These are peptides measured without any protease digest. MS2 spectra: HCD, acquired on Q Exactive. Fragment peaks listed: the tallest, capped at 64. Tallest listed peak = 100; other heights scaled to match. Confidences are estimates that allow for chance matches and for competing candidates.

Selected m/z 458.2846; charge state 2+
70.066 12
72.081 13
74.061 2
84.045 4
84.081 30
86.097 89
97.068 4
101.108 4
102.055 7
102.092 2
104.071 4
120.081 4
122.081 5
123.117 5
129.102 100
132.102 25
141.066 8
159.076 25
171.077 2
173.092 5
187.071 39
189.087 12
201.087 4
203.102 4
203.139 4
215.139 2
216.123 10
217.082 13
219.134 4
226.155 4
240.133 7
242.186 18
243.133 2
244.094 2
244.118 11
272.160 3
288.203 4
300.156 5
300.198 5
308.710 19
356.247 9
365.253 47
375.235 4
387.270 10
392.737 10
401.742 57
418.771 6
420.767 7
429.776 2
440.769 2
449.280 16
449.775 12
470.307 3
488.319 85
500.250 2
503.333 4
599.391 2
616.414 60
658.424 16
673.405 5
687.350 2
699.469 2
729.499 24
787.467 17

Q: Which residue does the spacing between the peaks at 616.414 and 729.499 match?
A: With a residue mass of 113.084, leucine or isoleucine (L/I) matches the gap of 113.085.

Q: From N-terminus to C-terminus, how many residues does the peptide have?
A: Number of residues: 8.

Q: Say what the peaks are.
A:
132.102 → y1 +L
288.203 → y2 +R
387.270 → y3 +V
488.319 → y4 +T
616.414 → y5 +K
308.710 → y5++
729.499 → y6 +L
365.253 → y6++
429.776 → y7++ +E
187.071 → b2 +GE
300.156 → b3 +L
392.737 → b7++
470.307 → y4-H2O
599.391 → y5-NH3
300.198 → y5-NH3++
356.247 → y6-H2O++
420.767 → y7-H2O++
159.076 → a2
272.160 → a3
449.280 → precursor-H2O++
449.775 → precursor-NH3++
215.139 → internal-EL-CO
242.186 → internal-LK
243.133 → internal-EL
72.081 → Imm-V
74.061 → Imm-T
84.045 → Imm-E-H2O
84.081 → Imm-K-NH3
86.097 → Imm-L/I
101.108 → Imm-K
102.055 → Imm-E

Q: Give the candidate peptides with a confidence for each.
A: GELKTVRL (high)

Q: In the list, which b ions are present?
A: b2, b3 and b7.

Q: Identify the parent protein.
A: Probable RNA-binding protein 19 (RBM19, Q9Y4C8), residues 856 to 863.

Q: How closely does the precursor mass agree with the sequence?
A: The calculated m/z is 458.2847, so the error is -0.3 ppm.